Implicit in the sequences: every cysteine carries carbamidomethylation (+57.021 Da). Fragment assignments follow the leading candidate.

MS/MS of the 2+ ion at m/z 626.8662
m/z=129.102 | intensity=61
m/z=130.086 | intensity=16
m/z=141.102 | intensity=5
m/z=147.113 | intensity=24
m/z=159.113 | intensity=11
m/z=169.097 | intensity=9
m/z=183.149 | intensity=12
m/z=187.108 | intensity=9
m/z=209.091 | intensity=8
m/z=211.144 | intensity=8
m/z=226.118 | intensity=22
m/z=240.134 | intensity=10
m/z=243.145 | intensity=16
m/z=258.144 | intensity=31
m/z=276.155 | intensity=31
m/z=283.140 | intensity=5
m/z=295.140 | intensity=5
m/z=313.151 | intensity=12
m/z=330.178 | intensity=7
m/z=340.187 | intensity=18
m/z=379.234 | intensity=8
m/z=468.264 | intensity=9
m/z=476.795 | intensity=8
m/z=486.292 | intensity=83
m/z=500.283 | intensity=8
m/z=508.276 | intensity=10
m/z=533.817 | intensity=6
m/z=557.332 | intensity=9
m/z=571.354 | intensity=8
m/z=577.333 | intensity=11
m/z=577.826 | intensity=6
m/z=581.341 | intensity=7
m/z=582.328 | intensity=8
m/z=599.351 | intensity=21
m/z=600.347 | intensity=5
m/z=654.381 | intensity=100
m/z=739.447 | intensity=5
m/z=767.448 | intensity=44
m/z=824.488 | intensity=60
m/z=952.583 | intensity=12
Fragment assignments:
  147.11 y1 +K
  276.16 y2 +E
  486.29 y4 +PI
  557.33 y5 +A
  654.38 y6 +P
  824.49 y8 +GL
  952.58 y9 +K
  476.80 y9++
  533.82 y10++ +N
  577.33 y11++ +S
  187.11 b2 +VS
  599.35 b6
  767.45 b8 +PA
  129.10 y1-H2O
  130.09 y1-NH3
  258.14 y2-H2O
  169.10 b2-H2O
  283.14 b3-H2O
  581.34 b6-H2O
  582.33 b6-NH3
  159.11 a2
  571.35 a6
  739.45 a8
  183.15 int(LP-CO)
  211.14 int(LP)
  243.15 int(NK)
  330.18 int(SNK)
  340.19 int(PIE)
  379.23 int(LPAP)
  508.28 int(PAPIE)
Suggested sequence: VSNKGLPAPIEK
Certainty: almost certain, 99%
Modified residues: none | Calculated monoisotopic mass: 1251.7187 Da | Backbone bonds with an ion: 9 of 11 | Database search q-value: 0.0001 | Source protein: Immunoglobulin heavy constant gamma 2 (IGHG2, P01859) | Location: 202-213 | Order taken from the database: G5-L6, P9-I10

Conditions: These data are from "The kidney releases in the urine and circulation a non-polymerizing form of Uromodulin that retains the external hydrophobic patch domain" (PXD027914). Species: Homo sapiens. The sample: material: urine; method: Orbitrap Exploris 480, FAIMS 3 compensation voltages, 180 min gradient. Proteolytic enzyme: trypsin. The technique used to fragment the peptides was HCD.